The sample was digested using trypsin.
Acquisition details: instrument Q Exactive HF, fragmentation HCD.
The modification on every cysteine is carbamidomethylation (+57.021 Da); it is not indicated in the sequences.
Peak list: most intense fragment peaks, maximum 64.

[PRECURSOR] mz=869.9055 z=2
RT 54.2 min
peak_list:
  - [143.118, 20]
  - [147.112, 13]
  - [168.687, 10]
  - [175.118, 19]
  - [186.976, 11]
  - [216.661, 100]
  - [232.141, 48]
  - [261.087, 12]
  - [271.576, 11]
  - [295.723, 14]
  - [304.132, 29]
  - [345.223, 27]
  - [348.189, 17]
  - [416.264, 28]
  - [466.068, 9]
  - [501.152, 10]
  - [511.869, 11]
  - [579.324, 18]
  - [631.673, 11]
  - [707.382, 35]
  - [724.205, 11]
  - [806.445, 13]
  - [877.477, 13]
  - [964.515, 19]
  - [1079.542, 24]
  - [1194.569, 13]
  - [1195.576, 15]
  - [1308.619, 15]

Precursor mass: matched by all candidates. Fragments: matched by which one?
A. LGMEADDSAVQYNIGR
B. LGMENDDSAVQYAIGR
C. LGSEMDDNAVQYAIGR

The answer is B.

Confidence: 0.99
Marked peaks:
m/z 143.118: a2
m/z 175.118: y1
m/z 232.141: y2
m/z 261.087: ME internal
m/z 345.223: y3
m/z 348.189: YAI internal
m/z 416.264: y4
m/z 579.324: y5
m/z 707.382: y6
m/z 806.445: y7
m/z 877.477: y8
m/z 964.515: y9
m/z 1079.542: y10
m/z 1194.569: y11
m/z 1195.576: y11 M+1
m/z 1308.619: y12